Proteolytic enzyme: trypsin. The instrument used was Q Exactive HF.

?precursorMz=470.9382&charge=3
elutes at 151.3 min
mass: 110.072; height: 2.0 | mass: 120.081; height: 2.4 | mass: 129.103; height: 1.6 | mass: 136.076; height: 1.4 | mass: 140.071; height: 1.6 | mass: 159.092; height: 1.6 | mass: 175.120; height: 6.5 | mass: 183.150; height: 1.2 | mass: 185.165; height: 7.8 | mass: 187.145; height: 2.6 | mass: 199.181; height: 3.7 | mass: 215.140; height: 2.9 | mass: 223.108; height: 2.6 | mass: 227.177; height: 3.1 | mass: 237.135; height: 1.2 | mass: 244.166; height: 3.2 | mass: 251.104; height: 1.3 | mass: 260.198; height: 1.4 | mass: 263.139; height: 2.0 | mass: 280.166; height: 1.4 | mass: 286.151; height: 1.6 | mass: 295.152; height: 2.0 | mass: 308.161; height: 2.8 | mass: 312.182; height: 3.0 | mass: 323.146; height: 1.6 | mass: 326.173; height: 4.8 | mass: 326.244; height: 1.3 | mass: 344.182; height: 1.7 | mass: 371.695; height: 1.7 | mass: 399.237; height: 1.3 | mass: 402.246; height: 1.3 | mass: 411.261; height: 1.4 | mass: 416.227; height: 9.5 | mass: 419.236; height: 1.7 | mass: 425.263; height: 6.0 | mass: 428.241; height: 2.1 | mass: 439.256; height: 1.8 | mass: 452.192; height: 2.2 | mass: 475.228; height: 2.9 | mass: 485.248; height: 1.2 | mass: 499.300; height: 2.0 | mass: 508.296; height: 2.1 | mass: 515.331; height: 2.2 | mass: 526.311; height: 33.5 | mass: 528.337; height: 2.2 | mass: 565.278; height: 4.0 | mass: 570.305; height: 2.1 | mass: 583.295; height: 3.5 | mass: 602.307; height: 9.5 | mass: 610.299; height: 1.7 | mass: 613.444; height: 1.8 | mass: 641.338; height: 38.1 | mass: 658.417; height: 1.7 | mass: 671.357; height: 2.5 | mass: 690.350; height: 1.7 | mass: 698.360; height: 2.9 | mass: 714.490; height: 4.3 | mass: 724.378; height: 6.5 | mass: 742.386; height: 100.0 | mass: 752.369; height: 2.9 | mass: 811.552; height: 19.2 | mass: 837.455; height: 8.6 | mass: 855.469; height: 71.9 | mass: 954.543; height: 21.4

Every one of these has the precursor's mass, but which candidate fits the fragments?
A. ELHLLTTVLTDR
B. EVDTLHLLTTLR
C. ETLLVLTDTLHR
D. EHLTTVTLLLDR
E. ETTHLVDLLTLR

C, peptide ETLLVLTDTLHR.

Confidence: 99%
Peak assignments: 110.072 -> H immonium, 175.120 -> y(1), 187.145 -> int. TL-CO, 199.181 -> int. LL-CO, 215.140 -> int. TL, 227.177 -> int. LL, 295.152 -> y(2)-NH3, 312.182 -> y(2), 326.173 -> b(3)-H2O, 326.244 -> int. LLV, 344.182 -> b(3), 371.695 -> y(6)²⁺, 419.236 -> y(7)-H2O²⁺, 425.263 -> y(3), 428.241 -> y(7)²⁺, 439.256 -> b(4)-H2O, 508.296 -> y(4)-H2O, 526.311 -> y(4), 641.338 -> y(5), 724.378 -> y(6)-H2O, 742.386 -> y(6), 837.455 -> y(7)-H2O, 855.469 -> y(7), 954.543 -> y(8)